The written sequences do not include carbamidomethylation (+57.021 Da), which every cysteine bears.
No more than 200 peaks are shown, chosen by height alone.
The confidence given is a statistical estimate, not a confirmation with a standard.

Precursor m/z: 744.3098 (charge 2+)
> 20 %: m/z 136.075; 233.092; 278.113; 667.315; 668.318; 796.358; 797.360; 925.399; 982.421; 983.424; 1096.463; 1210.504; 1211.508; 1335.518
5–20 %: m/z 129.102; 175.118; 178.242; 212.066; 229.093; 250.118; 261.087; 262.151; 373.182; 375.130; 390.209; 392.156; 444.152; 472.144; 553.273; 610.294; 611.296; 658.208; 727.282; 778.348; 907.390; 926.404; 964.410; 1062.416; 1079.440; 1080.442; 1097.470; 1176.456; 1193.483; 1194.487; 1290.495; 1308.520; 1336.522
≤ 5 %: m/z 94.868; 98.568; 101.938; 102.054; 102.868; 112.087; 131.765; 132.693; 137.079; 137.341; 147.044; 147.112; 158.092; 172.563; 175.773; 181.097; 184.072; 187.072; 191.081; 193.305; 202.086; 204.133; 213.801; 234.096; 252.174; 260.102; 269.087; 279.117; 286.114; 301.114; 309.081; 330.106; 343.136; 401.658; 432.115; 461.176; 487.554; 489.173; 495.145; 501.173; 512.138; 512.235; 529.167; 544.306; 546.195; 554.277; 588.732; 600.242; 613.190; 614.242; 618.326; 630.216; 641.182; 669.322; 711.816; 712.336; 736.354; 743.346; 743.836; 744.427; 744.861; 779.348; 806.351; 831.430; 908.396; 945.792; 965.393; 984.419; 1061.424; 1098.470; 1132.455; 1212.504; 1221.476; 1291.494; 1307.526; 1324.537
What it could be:
#1 YNNNGEEGGYQSR 99%
PTMs: none
Elemental formula: C60H86N20O25
Error: -1.5 ppm
Intensity explained: 75%
Bond coverage: 11 of 12
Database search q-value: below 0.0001
Observed mass: 1486.605 Da
Stretches of unproven order: Y1-N2
Fragment annotation: 102.054 = Imm-E; 112.087 = Imm-R-NH3; 136.075 = Imm-Y; 137.079 = Imm-Y isotope; 158.092 = y1-NH3; 175.118 = y1; 187.072 = int(GE); 229.093 = int(NN); 250.118 = a2; 260.102 = b2-H2O; 261.087 = b2-NH3; 262.151 = y2; 278.113 = b2; 279.117 = b2 isotope; 286.114 = int(NNG); 301.114 = int(NGE); 343.136 = int(NNN); 373.182 = y3-NH3; 375.130 = b3-NH3; 390.209 = y3; 392.156 = b3; 489.173 = b4-NH3; 546.195 = b5-NH3; 553.273 = y4; 554.277 = y4 isotope; 610.294 = y5; 611.296 = y5 isotope; 667.315 = y6; 668.318 = y6 isotope; 669.322 = y6 2nd isotope; 778.348 = y7-H2O; 779.348 = y7-H2O isotope; 796.358 = y7; 797.360 = y7 isotope; 907.390 = y8-H2O; 908.396 = y8-H2O isotope; 925.399 = y8; 926.404 = y8 isotope; 964.410 = y9-H2O; 965.393 = y9-NH3; 982.421 = y9; 983.424 = y9 isotope; 1079.440 = y10-NH3; 1080.442 = y10-NH3 isotope; 1096.463 = y10; 1097.470 = y10 isotope; 1098.470 = y10 2nd isotope; 1193.483 = y11-NH3; 1194.487 = y11-NH3 isotope; 1210.504 = y11; 1211.508 = y11 isotope; 1212.504 = y11 2nd isotope; 1307.526 = y12-NH3; 1308.520 = y12-NH3 isotope

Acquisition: The origin of the sample is Prevotella intermedia ATCC 25611 = DSM 20706. Sample details: strain: ATCC 25611; medium: brain-heart infusion and tryptic soy broth with hemin, vitamin K and cysteine; time: 24 h growth. The proteins were cleaved with trypsin. The instrument was Orbitrap Fusion Lumos.